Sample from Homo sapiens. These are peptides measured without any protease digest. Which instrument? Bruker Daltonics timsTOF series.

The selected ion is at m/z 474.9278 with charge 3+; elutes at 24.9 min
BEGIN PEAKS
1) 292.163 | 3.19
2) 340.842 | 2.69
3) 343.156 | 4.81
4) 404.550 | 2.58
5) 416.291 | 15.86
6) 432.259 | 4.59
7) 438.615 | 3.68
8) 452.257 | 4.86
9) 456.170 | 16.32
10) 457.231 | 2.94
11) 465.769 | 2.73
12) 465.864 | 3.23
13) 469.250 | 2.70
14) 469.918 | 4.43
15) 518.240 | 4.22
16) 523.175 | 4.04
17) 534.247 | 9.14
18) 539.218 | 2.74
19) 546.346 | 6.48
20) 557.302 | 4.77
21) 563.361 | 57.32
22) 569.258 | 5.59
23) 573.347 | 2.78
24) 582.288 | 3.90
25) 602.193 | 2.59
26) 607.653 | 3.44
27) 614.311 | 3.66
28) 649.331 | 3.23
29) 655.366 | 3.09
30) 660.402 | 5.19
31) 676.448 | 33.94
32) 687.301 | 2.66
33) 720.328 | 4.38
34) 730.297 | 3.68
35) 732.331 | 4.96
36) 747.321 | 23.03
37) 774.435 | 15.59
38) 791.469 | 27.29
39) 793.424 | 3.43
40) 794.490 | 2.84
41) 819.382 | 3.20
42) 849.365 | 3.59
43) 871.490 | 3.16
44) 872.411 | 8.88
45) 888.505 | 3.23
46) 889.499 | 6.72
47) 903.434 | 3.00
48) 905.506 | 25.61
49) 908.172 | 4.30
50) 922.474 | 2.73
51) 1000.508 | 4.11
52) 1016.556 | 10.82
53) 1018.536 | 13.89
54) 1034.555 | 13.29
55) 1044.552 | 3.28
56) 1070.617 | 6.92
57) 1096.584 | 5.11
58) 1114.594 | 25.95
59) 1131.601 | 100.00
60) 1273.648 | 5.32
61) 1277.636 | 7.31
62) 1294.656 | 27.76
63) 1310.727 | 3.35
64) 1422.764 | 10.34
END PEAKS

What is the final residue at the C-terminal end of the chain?
Leucine or isoleucine [L/I].

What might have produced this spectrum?
1. KYPENDLFRKL - 0.99

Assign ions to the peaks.
y3 +RKL 416.291
y4 +F 563.361
y5 +L 676.448
y6 +D 791.469
y7 +N 905.506
y8 +E 1034.555
y9 +P 1131.601
y10 +Y 1294.656
b2 +KY 292.163
b6 747.321
b9²⁺ +LFR 582.288
y6-NH3 774.435
y8-H2O 1016.556
y9-NH3 1114.594
y9-H2O²⁺ 557.302
y10-NH3 1277.636
b6-NH3 730.297
b10-H2O 1273.648
precursor-NH3³⁺ 469.250
precursor 1422.764
NDL internal 343.156
FRK internal 432.259
PEND internal 456.170